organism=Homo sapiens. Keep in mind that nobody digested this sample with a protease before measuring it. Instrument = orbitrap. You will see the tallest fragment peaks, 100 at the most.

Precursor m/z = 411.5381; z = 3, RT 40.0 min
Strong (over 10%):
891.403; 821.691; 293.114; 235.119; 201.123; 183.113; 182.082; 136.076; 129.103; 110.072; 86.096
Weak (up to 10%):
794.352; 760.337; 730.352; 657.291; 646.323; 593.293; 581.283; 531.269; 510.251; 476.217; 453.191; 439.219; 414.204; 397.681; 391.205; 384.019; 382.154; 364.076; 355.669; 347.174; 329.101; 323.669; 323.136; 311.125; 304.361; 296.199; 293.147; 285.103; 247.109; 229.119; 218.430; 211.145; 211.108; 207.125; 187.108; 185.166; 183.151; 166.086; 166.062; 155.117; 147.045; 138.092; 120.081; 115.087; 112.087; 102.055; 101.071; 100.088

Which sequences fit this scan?
EVIPHM[+15.9949]AKEY
ID confidence: confident

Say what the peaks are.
{"imm. L/I": 86.096, "a1+": 102.055, "imm. H": 110.072, "imm. Y": 136.076, "y1+": 182.082, "int. IP-CO": 183.151, "a2+": 201.123, "int. PH-CO": 207.125, "b2-H2O+": 211.108, "int. IP": 211.145, "b2+": 229.119, "int. PH": 235.119, "int. HM[+15.9949]": 285.103, "y2-H2O+": 293.114, "y2+": 311.125, "int. M[+15.9949]AK": 347.174, "int. PHM[+15.9949]": 382.154, "y6++": 397.681, "y3+": 439.219, "int. PHM[+15.9949]A": 453.191, "int. M[+15.9949]AKE": 476.217, "y4+": 510.251, "y5-CH4SO+": 593.293, "y5+": 657.291, "y6-CH4SO+": 730.352, "y6+": 794.352, "y7+": 891.403}

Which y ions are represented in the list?
y1, y2, y3, y4, y5, y6 and y7.

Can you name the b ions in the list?
b2.

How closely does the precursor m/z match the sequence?
Calc. m/z 411.5375, error +1.4 ppm.